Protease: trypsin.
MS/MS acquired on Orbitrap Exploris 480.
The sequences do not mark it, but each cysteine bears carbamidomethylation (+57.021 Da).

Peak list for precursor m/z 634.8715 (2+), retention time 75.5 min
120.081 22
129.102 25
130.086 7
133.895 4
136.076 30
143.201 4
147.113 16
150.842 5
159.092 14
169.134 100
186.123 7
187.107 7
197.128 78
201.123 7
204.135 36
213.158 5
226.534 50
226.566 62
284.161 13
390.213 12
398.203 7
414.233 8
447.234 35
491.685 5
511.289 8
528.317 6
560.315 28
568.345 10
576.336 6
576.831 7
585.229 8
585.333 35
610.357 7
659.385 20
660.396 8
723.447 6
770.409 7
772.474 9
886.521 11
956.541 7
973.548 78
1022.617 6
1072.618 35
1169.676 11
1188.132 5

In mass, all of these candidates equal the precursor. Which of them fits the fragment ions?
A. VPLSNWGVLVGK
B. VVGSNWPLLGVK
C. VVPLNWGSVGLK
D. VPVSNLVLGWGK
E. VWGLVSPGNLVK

D = VPVSNLVLGWGK. The matched b and y ions number 7 for A, 3 for B, 4 for C, 14 for D and 3 for E.

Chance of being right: 0.99
Identified fragments:
- y1-H2O+, 129.10
- y1-NH3+, 130.09
- y1+, 147.11
- Imm-W, 159.09
- a2+, 169.13
- y2-H2O+, 186.12
- y2-NH3+, 187.11
- b2+, 197.13
- y2+, 204.14
- LV internal, 213.16
- PVS internal, 284.16
- y3+, 390.21
- PVSN internal, 398.20
- VSNL internal, 414.23
- y4+, 447.23
- PVSNL internal, 511.29
- y5+, 560.32
- y11-H2O++, 576.34
- y11-NH3++, 576.83
- y11++, 585.33
- b6+, 610.36
- y6+, 659.39
- y7+, 772.47
- y8+, 886.52
- y9+, 973.55
- y10+, 1072.62
- y11+, 1169.68